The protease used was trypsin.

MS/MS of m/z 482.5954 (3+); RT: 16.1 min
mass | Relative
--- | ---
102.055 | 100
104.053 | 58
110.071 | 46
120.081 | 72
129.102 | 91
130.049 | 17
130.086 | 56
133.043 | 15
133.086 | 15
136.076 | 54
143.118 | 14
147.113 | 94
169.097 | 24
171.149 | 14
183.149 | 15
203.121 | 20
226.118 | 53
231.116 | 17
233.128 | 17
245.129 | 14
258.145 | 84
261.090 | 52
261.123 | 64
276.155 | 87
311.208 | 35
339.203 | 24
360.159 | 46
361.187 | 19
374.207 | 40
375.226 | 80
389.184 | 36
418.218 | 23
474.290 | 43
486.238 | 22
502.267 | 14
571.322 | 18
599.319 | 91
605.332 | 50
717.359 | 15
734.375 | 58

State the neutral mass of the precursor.
1444.764 Da; that is (m/z − 1.00728) times 3.

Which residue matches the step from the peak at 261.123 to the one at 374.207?
The difference is 113.084, which corresponds to leucine or isoleucine (L/I), residue mass 113.084.

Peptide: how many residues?
The peptide has 13 residues.

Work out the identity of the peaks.
immonium E	102.055
y1	147.113
y1-H2O	129.102
b6	599.319
y2	276.155
y2-H2O	258.145
y3	375.226
b2	261.123
y6	734.375
immonium M	104.053
y1-NH3	130.086
immonium Y	136.076
int. PAG	226.118
int. EM	261.090
y5	605.332
int. EMV	360.159
y4	474.290
b3	374.207
int. PA	169.097
int. IPAG	339.203
int. MV-CO	203.121
a6	571.322
a2	233.128
int. MV	231.116

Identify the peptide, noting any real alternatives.
YPIPAGIEMVVEK (confidence 0.99)

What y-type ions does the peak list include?
y1, y2, y3, y4, y5 and y6.

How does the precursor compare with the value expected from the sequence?
Using the theoretical m/z of 482.5951, one obtains an error of +0.5 ppm.

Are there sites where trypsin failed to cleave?
None.